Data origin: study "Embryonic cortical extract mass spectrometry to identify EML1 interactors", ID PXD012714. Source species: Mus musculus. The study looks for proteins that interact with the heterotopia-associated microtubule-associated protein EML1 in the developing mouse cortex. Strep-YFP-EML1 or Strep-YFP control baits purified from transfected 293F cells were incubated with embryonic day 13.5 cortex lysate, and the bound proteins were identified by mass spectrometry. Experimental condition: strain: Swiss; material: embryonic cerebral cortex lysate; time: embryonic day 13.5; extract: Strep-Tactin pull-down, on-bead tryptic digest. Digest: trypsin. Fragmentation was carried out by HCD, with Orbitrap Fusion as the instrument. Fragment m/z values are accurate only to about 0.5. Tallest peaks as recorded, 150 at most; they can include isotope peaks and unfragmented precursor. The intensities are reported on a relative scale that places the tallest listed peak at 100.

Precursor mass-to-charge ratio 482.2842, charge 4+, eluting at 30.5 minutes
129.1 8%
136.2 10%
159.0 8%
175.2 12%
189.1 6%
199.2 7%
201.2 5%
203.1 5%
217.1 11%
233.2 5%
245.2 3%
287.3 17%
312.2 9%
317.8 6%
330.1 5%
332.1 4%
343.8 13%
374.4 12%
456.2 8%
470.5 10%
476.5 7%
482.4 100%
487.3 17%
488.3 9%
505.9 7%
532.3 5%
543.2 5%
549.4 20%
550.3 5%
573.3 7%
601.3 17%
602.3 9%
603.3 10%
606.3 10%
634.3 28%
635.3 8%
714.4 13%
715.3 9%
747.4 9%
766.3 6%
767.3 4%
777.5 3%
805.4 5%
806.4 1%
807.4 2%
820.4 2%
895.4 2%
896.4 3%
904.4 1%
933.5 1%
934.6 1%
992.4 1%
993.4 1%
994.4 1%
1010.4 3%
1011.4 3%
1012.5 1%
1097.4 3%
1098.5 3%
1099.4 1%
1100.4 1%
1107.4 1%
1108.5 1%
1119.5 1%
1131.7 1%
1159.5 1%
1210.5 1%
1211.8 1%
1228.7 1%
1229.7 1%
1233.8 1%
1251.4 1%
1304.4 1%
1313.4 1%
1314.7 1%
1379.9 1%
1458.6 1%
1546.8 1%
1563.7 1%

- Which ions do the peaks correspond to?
  175.2 y1 +R, 549.4 y9++, 777.5 y13++, 374.4 b3 +EPF, 199.2 a2, 606.3 y10++ or b10++

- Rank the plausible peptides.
  EPFVELNRILEALKVR
How sure: fairly high

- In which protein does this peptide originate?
  E3 ubiquitin-protein ligase RMND5A (Rmnd5a, Q80YQ8), residues 152 to 167.

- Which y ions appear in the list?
  y1, y9 and y13.